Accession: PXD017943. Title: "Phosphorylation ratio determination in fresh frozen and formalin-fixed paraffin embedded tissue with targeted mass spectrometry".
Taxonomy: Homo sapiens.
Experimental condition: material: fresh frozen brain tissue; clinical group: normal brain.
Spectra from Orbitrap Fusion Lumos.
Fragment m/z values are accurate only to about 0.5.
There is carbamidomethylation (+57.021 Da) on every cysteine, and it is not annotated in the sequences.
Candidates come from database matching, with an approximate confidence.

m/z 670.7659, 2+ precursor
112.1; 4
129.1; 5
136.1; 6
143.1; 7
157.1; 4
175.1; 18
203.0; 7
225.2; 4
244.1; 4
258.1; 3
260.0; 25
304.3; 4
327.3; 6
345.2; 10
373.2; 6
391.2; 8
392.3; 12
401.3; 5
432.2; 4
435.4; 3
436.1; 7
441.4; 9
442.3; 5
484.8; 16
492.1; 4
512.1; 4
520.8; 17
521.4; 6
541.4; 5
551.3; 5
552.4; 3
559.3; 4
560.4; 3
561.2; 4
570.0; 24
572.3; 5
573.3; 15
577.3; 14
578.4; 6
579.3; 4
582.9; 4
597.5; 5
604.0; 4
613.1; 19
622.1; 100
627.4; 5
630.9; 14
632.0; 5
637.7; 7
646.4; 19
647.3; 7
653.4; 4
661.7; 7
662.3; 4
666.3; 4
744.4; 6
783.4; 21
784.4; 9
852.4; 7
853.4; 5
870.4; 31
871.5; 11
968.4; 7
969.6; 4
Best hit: QM(+15.99)PM(+15.99)GS(+79.97)HRER
Conf.: moderate, 75%
Not ruled out: QMP(+15.99)M(+15.99)GS(+79.97)HRER [very low, 25%]
Measured neutral mass: 1339.517 Da
Identified fragments, assuming the first: 157.1 y1-H2O; 175.1 y1; 258.1 b2-H2O; 304.3 y2; 345.2 a3; 373.2 b3; 392.3 b7-H3PO4^2; 441.4 b7^2; 484.8 y7^2; 492.1 a4; 559.3 b5-H2O; 577.3 b5; 578.4 b5+i; 597.5 y4; 622.1 precursor-H3PO4^2; 646.4 b6-H3PO4; 647.3 b6-H3PO4+i; 666.3 y5-H3PO4; 744.4 b6; 783.4 b7-H3PO4; 784.4 b7-H3PO4+i; 870.4 y7-H3PO4; 871.5 y7-H3PO4+i; 968.4 y7; 969.6 y7+i